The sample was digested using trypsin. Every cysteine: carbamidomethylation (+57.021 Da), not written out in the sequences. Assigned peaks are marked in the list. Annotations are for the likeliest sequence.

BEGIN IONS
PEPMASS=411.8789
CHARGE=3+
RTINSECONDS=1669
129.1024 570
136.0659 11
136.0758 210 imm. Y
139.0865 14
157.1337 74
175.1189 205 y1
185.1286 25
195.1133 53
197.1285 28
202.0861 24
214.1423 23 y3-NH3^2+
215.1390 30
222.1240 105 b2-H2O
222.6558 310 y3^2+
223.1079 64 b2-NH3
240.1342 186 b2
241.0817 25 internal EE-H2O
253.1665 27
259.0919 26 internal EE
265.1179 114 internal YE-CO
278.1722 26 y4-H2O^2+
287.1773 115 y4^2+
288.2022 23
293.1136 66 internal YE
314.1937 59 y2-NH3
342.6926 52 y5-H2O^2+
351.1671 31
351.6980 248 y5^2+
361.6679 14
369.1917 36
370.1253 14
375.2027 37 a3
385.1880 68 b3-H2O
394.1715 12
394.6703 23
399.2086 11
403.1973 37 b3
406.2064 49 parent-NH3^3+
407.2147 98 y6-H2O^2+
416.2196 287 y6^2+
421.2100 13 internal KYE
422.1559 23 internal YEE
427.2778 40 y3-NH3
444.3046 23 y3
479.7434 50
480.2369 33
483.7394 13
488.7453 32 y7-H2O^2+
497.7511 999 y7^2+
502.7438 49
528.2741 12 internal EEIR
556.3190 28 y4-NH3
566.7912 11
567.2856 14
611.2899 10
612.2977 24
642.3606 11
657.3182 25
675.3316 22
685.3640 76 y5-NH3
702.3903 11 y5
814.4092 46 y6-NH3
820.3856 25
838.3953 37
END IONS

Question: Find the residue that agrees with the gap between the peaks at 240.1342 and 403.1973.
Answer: Subtraction gives 163.0631, which matches the residue mass of tyrosine (Y) (163.0633).

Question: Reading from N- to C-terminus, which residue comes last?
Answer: Arginine, written R.

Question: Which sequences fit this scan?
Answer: {"(pyro)-QKYEEEIRR": "99%"}

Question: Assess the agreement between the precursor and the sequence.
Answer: The m/z calculates to 411.8789, so the error is -0.1 ppm.

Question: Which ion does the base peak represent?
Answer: The ion y7^2+ accounts for m/z 497.7511: the last 7 residues (YEEEIRR), charge 2+.

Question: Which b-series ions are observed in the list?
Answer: b2 and b3.